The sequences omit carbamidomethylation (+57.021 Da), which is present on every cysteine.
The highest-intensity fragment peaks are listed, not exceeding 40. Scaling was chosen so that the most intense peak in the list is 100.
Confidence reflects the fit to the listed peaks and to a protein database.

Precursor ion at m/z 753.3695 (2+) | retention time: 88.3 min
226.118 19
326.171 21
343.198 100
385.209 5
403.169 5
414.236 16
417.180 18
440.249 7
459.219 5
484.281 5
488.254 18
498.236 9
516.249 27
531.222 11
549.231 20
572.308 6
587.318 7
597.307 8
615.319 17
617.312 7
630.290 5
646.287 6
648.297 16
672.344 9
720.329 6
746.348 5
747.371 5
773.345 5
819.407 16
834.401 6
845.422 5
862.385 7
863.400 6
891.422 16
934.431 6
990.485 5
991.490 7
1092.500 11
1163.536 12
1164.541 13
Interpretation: GMLDVVGFDSAAPQV
Probability: 99%
Elemental formula: C66H104N16O22S
Theoretical neutral mass: 1504.7232 Da
Error: +0.8 ppm
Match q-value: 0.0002
Measured neutral mass: 1504.724 Da
Stretches of unproven order: G1-D4, S10-A11, P13-V15
Ion assignments: 226.118 PQ internal | 326.171 y3-NH3+ | 343.198 y3+ | 414.236 y4+ | 417.180 b4+ | 488.254 a5+ | 498.236 b5-H2O+ | 516.249 b5+ | 572.308 y6+ | 587.318 a6+ | 597.307 b6-H2O+ | 615.319 b6+ | 672.344 b7+ | 819.407 b8+ | 834.401 y8+ | 891.422 y9+ | 934.431 b9+ | 990.485 y10+ | 1092.500 b11+ | 1163.536 b12+ | 1164.541 b12+ isotope

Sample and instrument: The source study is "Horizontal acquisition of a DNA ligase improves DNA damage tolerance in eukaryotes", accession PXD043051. Taxon: Adineta vaga. The sample: material: whole animal soluble protein extract. Proteolysis: trypsin. Note that the instrument was timsTOF Pro.